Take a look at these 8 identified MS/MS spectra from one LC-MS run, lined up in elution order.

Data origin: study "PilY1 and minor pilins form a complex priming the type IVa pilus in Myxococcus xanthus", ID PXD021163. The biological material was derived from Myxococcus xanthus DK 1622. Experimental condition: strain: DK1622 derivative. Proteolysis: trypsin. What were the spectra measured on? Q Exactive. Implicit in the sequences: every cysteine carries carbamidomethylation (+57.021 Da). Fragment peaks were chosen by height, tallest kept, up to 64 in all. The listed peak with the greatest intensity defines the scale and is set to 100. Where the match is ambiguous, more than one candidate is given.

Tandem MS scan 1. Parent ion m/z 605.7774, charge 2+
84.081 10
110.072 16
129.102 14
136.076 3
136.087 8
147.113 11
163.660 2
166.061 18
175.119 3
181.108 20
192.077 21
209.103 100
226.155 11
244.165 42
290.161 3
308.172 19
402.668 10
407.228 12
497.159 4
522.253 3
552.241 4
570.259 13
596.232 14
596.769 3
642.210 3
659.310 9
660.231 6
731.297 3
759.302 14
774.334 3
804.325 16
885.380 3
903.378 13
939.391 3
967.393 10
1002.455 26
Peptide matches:
  AHVEDHDYPK: 0.99
Fragment assignments: 84.08 (Imm-K-NH3), 110.07 (Imm-H), 129.10 (y1-H2O), 136.08 (Imm-Y), 147.11 (y1), 181.11 (a2), 209.10 (b2), 226.16 (y2-H2O), 244.17 (y2), 290.16 (b3-H2O), 308.17 (b3), 402.67 (b7(2+)), 407.23 (y3), 497.16 (EDHD internal), 522.25 (y4), 552.24 (b5), 570.26 (y9(2+)), 596.77 (prec-H2O(2+)), 659.31 (y5), 774.33 (y6), 804.33 (b7), 885.38 (y7-H2O), 903.38 (y7), 939.39 (a8), 967.39 (b8), 1002.46 (y8)

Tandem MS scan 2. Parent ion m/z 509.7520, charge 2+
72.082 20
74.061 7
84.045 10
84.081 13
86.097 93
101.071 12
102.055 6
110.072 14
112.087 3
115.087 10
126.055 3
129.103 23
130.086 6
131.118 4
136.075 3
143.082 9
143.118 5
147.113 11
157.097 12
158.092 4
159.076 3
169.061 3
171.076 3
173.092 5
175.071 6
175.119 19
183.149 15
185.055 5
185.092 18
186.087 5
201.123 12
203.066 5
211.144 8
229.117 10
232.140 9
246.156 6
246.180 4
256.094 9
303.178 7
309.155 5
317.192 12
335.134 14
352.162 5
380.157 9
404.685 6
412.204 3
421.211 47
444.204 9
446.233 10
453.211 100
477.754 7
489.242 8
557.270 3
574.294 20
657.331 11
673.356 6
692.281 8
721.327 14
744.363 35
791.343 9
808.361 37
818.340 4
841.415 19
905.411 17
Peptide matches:
  IPSM(+15.99)QEAAR: 0.99
Fragment assignments: 84.05 (Imm-E-H2O), 86.10 (Imm-L/I), 101.07 (Imm-Q), 102.06 (Imm-E), 112.09 (Imm-R-NH3), 115.09 (AA-CO internal), 143.08 (AA internal), 157.10 (PS-CO internal), 158.09 (y1-NH3), 175.12 (y1), 183.15 (a2), 185.09 (PS internal), 211.14 (b2), 246.16 (y2), 317.19 (y3), 352.16 (y6-H2O(2+)), 404.69 (y7(2+)), 421.21 (y8-CH4SO(2+)), 444.20 (y8-H2O(2+)), 446.23 (y4), 453.21 (y8(2+)), 477.75 (prec-CH4SO(2+)), 557.27 (y5-NH3), 574.29 (y5), 657.33 (y6-CH4SO), 721.33 (y6), 744.36 (y7-CH4SO), 808.36 (y7), 841.42 (y8-CH4SO), 905.41 (y8)

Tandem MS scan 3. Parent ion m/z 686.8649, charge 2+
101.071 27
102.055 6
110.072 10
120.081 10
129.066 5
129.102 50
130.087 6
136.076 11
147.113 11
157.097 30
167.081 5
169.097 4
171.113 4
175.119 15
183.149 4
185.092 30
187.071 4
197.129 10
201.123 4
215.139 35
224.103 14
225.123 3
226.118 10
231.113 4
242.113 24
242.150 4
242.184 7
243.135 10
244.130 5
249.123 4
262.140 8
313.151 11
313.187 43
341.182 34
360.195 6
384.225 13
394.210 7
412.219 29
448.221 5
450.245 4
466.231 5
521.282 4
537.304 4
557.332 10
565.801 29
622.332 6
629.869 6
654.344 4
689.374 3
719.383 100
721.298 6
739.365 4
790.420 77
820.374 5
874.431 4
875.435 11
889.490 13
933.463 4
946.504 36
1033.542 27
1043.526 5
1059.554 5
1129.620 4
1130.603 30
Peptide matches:
  ELPSGVAPTAGFAR: 0.99
Fragment assignments: 101.07 (AG-CO internal), 102.06 (a1), 120.08 (Imm-F), 129.07 (AG internal), 129.10 (GV-CO internal), 157.10 (GV internal), 167.08 (PS-H2O internal), 169.10 (AP internal), 171.11 (VA internal), 175.12 (y1), 185.09 (PS internal), 215.14 (a2), 224.10 (PSG-H2O internal), 225.12 (b2-H2O), 226.12 (SGV-H2O internal), 242.11 (PSG internal), 243.14 (b2), 244.13 (SGV internal), 341.18 (PSGV internal), 360.20 (y7(2+)), 412.22 (PSGVA internal), 450.25 (y4), 466.23 (b5-H2O), 521.28 (y5), 565.80 (y12(2+)), 622.33 (y6), 654.34 (b7), 719.38 (y7), 790.42 (y8), 889.49 (y9), 946.50 (y10), 1033.54 (y11), 1130.60 (y12)

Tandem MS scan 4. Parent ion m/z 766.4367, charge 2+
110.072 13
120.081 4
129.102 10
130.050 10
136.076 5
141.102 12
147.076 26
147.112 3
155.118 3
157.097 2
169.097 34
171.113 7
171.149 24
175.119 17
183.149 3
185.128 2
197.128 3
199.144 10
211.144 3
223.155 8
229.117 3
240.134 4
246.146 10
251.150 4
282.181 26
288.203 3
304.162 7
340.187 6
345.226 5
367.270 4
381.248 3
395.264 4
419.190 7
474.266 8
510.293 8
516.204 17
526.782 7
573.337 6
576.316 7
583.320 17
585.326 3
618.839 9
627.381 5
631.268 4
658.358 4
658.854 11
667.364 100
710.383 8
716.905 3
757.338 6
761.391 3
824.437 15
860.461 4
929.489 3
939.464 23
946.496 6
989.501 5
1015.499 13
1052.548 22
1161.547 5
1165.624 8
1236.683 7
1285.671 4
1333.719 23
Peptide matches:
  VVPALLDNHVEVAR: 0.99
Fragment assignments: 110.07 (Imm-H), 141.10 (PA-CO internal), 169.10 (PA internal), 171.11 (VA internal), 171.15 (a2), 175.12 (y1), 185.13 (AL internal), 197.13 (VP internal), 199.14 (b2), 229.12 (LD internal), 282.18 (PAL internal), 345.23 (y3), 381.25 (VPAL internal), 395.26 (PALL internal), 474.27 (y4), 510.29 (PALLD internal), 526.78 (y9(2+)), 573.34 (y5), 583.32 (y10(2+)), 618.84 (y11(2+)), 658.36 (y12-H2O(2+)), 658.85 (y12-NH3(2+)), 667.36 (y12(2+)), 716.91 (y13(2+)), 824.44 (y7), 939.46 (y8), 1052.55 (y9), 1165.62 (y10), 1333.72 (y12)

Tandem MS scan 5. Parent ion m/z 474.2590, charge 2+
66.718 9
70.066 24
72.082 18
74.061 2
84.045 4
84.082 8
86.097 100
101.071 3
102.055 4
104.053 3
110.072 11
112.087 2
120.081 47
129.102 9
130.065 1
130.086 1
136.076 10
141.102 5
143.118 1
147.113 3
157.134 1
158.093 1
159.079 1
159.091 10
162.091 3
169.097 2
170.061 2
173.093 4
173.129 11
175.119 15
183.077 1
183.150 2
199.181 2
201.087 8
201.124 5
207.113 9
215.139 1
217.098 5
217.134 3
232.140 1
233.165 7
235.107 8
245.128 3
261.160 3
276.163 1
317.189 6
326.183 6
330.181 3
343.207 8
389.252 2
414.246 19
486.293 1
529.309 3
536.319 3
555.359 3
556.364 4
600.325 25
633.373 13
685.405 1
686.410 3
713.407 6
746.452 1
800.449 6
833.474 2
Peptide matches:
  FSLWAPAR: 0.99
Fragment assignments: 70.07 (Imm-P), 86.10 (Imm-L/I), 112.09 (Imm-R-NH3), 120.08 (Imm-F), 141.10 (AP-CO internal), 158.09 (y1-NH3), 159.09 (Imm-W), 169.10 (AP internal), 173.13 (SL-CO internal), 175.12 (y1), 201.12 (SL internal), 207.11 (a2), 217.10 (b2-H2O), 235.11 (b2), 326.18 (y3-NH3), 330.18 (b3-H2O), 343.21 (y3), 414.25 (y4), 600.33 (y5), 713.41 (y6)

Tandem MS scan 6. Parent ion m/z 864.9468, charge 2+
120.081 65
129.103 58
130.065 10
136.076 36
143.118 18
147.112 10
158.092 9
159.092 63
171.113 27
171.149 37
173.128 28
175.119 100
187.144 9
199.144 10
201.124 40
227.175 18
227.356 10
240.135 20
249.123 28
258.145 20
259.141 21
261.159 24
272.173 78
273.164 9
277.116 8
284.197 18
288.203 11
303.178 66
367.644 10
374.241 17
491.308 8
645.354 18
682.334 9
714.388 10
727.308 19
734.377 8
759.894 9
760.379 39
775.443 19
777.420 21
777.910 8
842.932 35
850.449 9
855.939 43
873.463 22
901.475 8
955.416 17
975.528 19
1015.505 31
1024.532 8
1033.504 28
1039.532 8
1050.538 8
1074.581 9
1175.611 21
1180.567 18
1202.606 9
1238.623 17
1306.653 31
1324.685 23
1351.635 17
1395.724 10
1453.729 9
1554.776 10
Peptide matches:
  STQAGLRGYLGAMFTR: 0.90
Fragment assignments: 120.08 (Imm-F), 136.08 (Imm-Y), 158.09 (y1-NH3), 175.12 (y1), 259.14 (y2-NH3), 682.33 (y6), 714.39 (b7), 855.94 (prec-H2O(2+)), 1015.51 (y9), 1175.61 (b12), 1306.65 (b13), 1324.69 (y12-NH3), 1395.72 (y13-NH3), 1453.73 (b14), 1554.78 (b15)

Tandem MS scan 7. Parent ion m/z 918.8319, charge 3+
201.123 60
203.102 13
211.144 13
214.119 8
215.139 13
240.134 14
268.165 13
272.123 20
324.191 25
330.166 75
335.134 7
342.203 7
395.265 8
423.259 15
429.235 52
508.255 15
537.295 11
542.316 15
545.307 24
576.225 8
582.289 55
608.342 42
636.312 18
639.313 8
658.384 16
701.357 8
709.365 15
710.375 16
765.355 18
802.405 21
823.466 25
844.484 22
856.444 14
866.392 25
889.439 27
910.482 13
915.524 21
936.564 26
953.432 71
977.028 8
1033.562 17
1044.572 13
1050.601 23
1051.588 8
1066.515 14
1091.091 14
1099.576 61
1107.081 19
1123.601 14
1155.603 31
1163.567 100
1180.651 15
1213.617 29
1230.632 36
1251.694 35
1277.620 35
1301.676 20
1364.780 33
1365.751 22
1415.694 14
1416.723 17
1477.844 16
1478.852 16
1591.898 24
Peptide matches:
  SLEVLGGAEKPVALLNPLSTEQSVM(+15.99)R: 0.99
Fragment assignments: 201.12 (b2), 211.14 (PL internal), 268.17 (PVA internal), 324.19 (LEV-H2O internal), 330.17 (b3), 342.20 (LEV internal), 429.24 (b4), 508.26 (y4), 542.32 (b5), 582.29 (y10(2+)), 636.31 (y5), 639.31 (y11(2+)), 701.36 (y6-CH4SO), 765.36 (y6), 802.41 (y7-CH4SO), 856.44 (b9), 866.39 (y7), 889.44 (y8-CH4SO), 953.43 (y8), 1051.59 (b21-NH3(2+)), 1066.52 (y9), 1099.58 (y10-CH4SO), 1107.08 (y21(2+)), 1163.57 (y10), 1180.65 (b12), 1213.62 (y11-CH4SO), 1251.69 (b13), 1277.62 (y11), 1364.78 (b14), 1477.84 (b15), 1478.85 (b15 M+1), 1591.90 (b16)

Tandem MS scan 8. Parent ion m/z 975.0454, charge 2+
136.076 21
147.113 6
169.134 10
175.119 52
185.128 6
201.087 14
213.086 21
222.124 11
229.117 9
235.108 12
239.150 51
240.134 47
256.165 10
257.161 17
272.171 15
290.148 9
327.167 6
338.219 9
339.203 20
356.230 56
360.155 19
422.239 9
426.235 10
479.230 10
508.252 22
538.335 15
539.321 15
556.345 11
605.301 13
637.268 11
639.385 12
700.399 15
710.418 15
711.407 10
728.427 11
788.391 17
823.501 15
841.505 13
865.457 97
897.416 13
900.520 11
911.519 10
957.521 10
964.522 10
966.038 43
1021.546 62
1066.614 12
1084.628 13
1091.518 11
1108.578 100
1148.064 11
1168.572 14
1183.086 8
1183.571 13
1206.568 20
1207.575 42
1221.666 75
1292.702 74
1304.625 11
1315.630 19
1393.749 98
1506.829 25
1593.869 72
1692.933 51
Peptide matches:
  QKVSLTALSGVPFIAFDR: 0.99
Fragment assignments: 175.12 (y1), 185.13 (AL internal), 239.15 (b2-H2O), 240.13 (b2-NH3), 257.16 (b2), 290.15 (y2), 338.22 (b3-H2O), 339.20 (b3-NH3), 356.23 (b3), 426.24 (b4-NH3), 508.25 (y4), 538.34 (b5-H2O), 539.32 (b5-NH3), 556.35 (b5), 639.39 (b6-H2O), 710.42 (b7-H2O), 711.41 (b7-NH3), 728.43 (b7), 823.50 (b8-H2O), 865.46 (y7), 911.52 (b9-NH3), 964.52 (y8), 966.04 (prec-H2O(2+)), 1021.55 (y9), 1084.63 (b11), 1108.58 (y10), 1221.67 (y11), 1292.70 (y12), 1393.75 (y13), 1506.83 (y14), 1593.87 (y15), 1692.93 (y16)